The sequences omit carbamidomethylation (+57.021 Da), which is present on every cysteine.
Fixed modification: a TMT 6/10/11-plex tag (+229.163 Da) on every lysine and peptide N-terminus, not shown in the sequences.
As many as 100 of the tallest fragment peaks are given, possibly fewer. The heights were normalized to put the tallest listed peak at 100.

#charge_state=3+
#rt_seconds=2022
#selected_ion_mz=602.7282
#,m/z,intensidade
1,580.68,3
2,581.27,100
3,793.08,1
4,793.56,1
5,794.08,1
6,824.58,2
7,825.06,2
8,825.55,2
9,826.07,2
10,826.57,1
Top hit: KLEM(+15.99)KPK
Est. probability: 0.60
Neutral mass: 1805.163 Da
Peaks accounted for: no assignments

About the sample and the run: Sample from Homo sapiens. Sample details: material: lens capsule; fraction: 35% acetonitrile elution step. The protein sample was treated with trypsin for digestion. Peptides were fragmented with CID and the spectra were recorded on Orbitrap Fusion. Low-resolution MS/MS; allow 0.5 m/z on fragment masses.